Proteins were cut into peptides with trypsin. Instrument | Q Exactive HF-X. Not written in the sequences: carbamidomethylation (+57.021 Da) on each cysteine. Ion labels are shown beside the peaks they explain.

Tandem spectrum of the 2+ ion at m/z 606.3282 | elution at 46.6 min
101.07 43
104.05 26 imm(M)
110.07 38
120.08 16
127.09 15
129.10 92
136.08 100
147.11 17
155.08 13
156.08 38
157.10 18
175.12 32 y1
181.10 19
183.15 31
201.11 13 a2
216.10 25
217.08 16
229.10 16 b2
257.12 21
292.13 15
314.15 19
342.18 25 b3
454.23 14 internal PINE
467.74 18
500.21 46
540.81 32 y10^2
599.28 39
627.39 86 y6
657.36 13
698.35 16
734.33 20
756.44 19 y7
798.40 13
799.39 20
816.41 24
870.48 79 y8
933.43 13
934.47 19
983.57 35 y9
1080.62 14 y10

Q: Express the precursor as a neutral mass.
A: 1210.642 Da, found by subtracting 1.00728 from the m/z and multiplying the difference by 2.

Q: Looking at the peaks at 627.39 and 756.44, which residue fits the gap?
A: The difference is 129.05, which corresponds to glutamate (E), residue mass 129.04.

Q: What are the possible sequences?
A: MPINEPAVGKR, high

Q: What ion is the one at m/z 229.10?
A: You are looking at b2 at m/z 229.10, which corresponds to the first 2 residues (MP), charge 1+.

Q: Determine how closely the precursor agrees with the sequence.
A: The calculated m/z is 606.3319, so the error is -6.1 ppm.

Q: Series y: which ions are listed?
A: y1, y6, y7, y8, y9 and y10.